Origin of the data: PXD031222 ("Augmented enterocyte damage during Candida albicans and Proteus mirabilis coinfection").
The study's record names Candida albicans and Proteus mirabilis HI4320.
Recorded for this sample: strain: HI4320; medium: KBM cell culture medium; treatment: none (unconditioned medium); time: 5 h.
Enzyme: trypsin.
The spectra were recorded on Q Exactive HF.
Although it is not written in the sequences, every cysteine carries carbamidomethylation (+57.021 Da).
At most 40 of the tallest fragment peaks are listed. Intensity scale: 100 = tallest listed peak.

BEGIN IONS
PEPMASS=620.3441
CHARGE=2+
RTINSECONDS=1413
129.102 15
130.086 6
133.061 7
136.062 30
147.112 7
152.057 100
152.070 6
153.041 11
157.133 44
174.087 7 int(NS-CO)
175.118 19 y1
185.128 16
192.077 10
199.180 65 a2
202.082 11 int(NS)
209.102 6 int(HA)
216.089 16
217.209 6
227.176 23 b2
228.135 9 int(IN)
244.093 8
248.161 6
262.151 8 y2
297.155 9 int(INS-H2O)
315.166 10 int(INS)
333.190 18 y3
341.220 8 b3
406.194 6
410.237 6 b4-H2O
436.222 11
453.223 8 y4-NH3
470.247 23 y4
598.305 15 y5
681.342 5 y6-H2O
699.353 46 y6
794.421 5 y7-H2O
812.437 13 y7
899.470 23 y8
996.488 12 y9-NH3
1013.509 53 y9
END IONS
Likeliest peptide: IINSLTQHASR
How sure: 99%
Modified residues: none; Chemical formula: C52H90N18O17; Precursor mass error: +0.4 ppm; Backbone bonds with an ion: 9 of 10; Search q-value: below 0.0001; From protein: Signal recognition particle receptor FtsY (ftsY, B4EX04); Species: Proteus mirabilis; Order taken from the database: none